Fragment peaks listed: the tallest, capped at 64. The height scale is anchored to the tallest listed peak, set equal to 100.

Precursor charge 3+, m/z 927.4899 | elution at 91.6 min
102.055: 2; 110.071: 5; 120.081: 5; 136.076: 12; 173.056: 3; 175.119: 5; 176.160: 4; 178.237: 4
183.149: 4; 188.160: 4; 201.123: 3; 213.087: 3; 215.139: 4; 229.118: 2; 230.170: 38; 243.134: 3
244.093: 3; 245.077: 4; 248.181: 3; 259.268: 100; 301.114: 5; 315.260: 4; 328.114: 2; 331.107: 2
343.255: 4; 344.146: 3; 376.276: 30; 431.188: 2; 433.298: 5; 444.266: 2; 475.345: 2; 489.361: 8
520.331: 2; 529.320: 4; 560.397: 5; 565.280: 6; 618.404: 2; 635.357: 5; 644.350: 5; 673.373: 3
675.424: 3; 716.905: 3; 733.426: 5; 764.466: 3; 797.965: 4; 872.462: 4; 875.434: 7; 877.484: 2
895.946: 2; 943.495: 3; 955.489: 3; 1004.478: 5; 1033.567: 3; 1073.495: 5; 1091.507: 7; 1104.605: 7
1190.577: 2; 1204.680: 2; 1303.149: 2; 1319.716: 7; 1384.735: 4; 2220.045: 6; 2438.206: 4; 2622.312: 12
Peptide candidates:
1. (+229.16)-IAN(+0.98)DIDAIRGDYENLSDDALK(+229.16) - high, 90%
Molecular formula: C114[13C]8H196N28[15N]2O43
Mass error: +7.1 ppm
Intensity explained: 36%
Organism: Bacillus subtilis
Residues whose order the peaks leave open: A2-N3, I5-D6, I8-G10, Y12-E13, S16-D17
Fragment ions:
ion	m/z
Imm-E	102.055
Imm-Y	136.076
tag ion	230.170
a1	315.260
b1	343.255
internal-N(+0.98)DI	344.146
y1	376.276
y2	489.361
b3	529.320
y3	560.397
b10++	635.357
b4	644.350
y4	675.424
b6	872.462
y6	877.484
b14++	895.946
b7	943.495
y8	1104.605
b11	1384.735
y20	2438.206

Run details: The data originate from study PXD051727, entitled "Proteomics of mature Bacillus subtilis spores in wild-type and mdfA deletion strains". Sample from Bacillus subtilis PY79. The sample: strain: PY79; material: mature spores; extract: high pH reversed-phase peptide fraction; fraction: 2. Proteolytic enzyme: trypsin. Instrument: Orbitrap Fusion.